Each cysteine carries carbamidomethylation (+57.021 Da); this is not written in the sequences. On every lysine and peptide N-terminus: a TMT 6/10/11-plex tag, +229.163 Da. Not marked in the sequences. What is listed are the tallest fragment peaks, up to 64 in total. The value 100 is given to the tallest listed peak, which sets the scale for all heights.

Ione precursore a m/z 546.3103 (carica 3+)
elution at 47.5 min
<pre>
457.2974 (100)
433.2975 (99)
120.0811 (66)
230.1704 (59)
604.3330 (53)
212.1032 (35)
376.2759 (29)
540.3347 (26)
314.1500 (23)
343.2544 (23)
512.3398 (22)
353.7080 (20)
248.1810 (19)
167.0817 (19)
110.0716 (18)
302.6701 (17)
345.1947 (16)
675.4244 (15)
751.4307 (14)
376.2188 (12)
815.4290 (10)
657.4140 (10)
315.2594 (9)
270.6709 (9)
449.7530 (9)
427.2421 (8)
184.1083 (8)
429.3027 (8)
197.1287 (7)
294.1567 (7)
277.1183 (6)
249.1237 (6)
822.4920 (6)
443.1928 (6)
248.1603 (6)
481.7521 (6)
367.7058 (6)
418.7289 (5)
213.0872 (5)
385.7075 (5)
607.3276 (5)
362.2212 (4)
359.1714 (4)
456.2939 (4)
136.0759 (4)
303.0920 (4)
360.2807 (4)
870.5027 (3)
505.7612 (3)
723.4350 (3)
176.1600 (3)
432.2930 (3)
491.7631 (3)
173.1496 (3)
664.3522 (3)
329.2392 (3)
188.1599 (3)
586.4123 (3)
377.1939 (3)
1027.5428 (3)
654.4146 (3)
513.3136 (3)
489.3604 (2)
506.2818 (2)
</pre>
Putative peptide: LNM(ox)PNFELGK - 99%
Molecular formula: C68[13C]8H123N15[15N]2O20S | Theoretical neutral mass: 1635.9060 Da | Error: +1.9 ppm | Share of listed intensity explained: 65% | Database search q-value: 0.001 | From protein: Elongation factor 1-gamma, putative (PF3D7_1338300, A0A5K1K967) | Location: 28-37 | Precursor neutral mass: 1635.909 Da
Peaks accounted for: 120.0811 is immonium F, 184.1083 is int. PN-CO, 212.1032 is int. PN, 230.1704 is tag ion, 249.1237 is int. FE-CO, 277.1183 is int. FE, 315.2594 is a1, 343.2544 is b1, 359.1714 is int. PNF, 376.2759 is y1, 429.3027 is a2, 433.2975 is y2, 457.2974 is b2, 540.3347 is b3-CH4SO, 604.3330 is b3, 657.4140 is y4-H2O, 675.4244 is y4, 751.4307 is b5-CH4SO, 815.4290 is b5, 822.4920 is y5, 1027.5428 is b7-CH4SO

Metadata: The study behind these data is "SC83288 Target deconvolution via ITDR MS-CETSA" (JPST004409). Sample origin: Plasmodium falciparum. Target deconvolution of the antimalarial compound SC83288 in live Plasmodium falciparum using isothermal dose-response mass spectrometry cellular thermal shift assay (ITDR-MS-CETSA). Cells were treated with a 10-point drug concentration range plus DMSO, heated at one of four temperatures (37, 50, 55, 60 °C), and the dose series was multiplexed by TMT labelling and split into 20 high-pH fractions per temperature. Recorded for this sample: run type: fraction series; material: live cells; treatment: SC83288 dose series and vehicle (DMSO); thermal challenge temperature: 37 °C; TMT channels: 10-point SC83288 concentration range and DMSO; fraction: 8. Digestion enzyme: trypsin. Recorded with HCD fragmentation (instrument: Q Exactive).